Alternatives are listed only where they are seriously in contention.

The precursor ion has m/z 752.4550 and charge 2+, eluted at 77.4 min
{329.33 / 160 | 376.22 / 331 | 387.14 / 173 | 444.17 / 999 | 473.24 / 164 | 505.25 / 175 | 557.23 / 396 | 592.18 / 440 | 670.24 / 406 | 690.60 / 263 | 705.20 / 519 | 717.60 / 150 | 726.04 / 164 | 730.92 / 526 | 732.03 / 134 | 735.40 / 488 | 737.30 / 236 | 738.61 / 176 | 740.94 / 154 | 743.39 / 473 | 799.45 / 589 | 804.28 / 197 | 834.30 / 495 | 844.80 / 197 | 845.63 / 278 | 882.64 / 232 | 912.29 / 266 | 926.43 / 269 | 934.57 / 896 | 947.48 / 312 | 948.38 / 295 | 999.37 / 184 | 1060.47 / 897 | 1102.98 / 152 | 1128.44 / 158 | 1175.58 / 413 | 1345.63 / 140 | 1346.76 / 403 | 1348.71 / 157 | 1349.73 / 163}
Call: [+229.1629]-VDLIELSEK[+229.1629] [99%]
Chemical formula: C62[13C]8H120N12[15N]2O21; Intensity explained: 55%; Cleavages seen: 8 of 8; Protein match: Protein virilizer homolog (Virma, A2AIV2); Species: Mus musculus; Residues whose order the peaks leave open: none
Peaks accounted for:
| m/z | ion |
|---|---|
| 444.17 | b2 |
| 1060.47 | y7 |
| 799.45 | b5 |
| 705.20 | y4 |
| 834.30 | y5 |
| 743.39 | prec-H2O^2+ |
| 592.18 | y3 |
| 1175.58 | y8 |
| 670.24 | b4 |
| 557.23 | b3 |
| 376.22 | y1 |
| 947.48 | y6 |
| 912.29 | b6 |
| 999.37 | b7 |
| 505.25 | y2 |
| 329.33 | b1 |
| 1128.44 | b8 |

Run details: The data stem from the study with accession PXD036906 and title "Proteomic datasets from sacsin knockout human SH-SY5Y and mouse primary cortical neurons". Sample: Mus musculus. Proteolytic enzyme: trypsin. Fragmentation | CID. Fragments were measured at unit resolution, so match them within 0.5 m/z.